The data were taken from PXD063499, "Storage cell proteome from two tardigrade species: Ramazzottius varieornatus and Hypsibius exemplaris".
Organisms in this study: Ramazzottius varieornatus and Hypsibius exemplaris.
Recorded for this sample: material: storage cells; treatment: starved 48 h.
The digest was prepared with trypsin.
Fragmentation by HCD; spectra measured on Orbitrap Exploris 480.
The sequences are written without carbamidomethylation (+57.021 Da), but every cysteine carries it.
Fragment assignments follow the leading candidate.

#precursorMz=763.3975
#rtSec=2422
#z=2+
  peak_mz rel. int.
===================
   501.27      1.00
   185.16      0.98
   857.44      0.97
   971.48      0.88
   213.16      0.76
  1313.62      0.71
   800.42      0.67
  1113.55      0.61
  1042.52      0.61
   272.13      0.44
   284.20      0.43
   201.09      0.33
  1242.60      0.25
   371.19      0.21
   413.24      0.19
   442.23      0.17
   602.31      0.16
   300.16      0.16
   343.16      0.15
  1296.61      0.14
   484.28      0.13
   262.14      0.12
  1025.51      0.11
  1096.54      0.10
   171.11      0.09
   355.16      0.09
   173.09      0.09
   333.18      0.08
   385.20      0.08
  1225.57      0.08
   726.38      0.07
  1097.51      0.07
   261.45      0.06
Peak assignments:
- 171.11: internal VA
- 173.09: internal AE-CO
- 185.16: a2
- 201.09: internal AE
- 213.16: b2
- 262.14: y2
- 272.13: internal AEA
- 284.20: b3
- 300.16: internal VAE
- 333.18: y3
- 343.16: internal AEAA
- 355.16: internal PAAD
- 371.19: internal VAEA
- 413.24: b4
- 484.28: b5
- 501.27: y5
- 602.31: y6
- 726.38: b8
- 800.42: y8
- 857.44: y9
- 971.48: y10
- 1025.51: b11
- 1042.52: y11
- 1096.54: y12-NH3
- 1113.55: y12
- 1225.57: y13-NH3
- 1242.60: y13
- 1296.61: y14-NH3
- 1313.62: y14
Top candidate: IVAEAANGPTTPAADK (0.99)
Chemical formula: C65H108N18O24; Calculated mass: 1524.7784 Da; Precursor mass error: +1.3 ppm; Measured neutral mass: 1524.780 Da; Order not shown by the fragments: I1-V2, P9-T10, P12-A13, D15-K16